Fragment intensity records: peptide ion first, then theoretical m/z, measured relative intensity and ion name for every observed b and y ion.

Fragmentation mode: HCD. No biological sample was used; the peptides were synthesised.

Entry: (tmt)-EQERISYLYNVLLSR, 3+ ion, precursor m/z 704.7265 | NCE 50
175.12|100 <y1>
262.15|23 <y2>
359.21|70 <b1>
375.24|16 <y3>
386.71|17 <b4(2+)>
443.25|2 <b5(2+)>
486.77|19 <b6(2+)>
487.27|68 <b2>
488.32|14 <y4>
568.30|44 <b7(2+)>
587.39|11 <y5>
616.31|52 <b3>
624.84|37 <b8(2+)>
701.43|16 <y6>
706.37|15 <b9(2+)>
763.40|28 <b10(2+)>
772.42|5 <b4>
864.49|17 <y7>
869.47|9 <b12(2+)>
972.53|5 <b6>
1135.59|11 <b7>
1140.64|6 <y9>
1227.67|14 <y10>
1248.68|8 <b8>
1340.76|7 <y11>
1411.74|3 <b9>
1525.78|3 <b10>

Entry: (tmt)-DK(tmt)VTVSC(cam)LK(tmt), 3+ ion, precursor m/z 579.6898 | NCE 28
345.20|26 <b1>
351.73|11 <b2(2+)>
368.71|7 <y4(2+)>
376.28|38 <y1>
401.27|44 <b3(2+)>
451.79|79 <b4(2+)>
489.36|31 <y2>
501.32|100 <b5(2+)>
544.84|45 <b6(2+)>
624.85|44 <b7(2+)>
649.39|29 <y3>
681.40|23 <b8(2+)>
696.94|48 <y8(2+)>
736.42|57 <y4>
835.49|16 <y5>
936.54|15 <y6>

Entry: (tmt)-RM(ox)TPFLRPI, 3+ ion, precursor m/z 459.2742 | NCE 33
193.64|22 <b1(2+)>
229.15|60 <y2>
249.67|8 <y4(2+)>
267.16|12 <b2(2+)>
317.68|8 <b3(2+)>
371.73|35 <y6(2+)>
385.26|18 <y3>
439.74|20 <b5(2+)>
496.28|8 <b6(2+)>
498.34|48 <y4>
574.33|5 <b7(2+)>
645.41|40 <y5>
742.46|100 <y6>
843.51|15 <y7>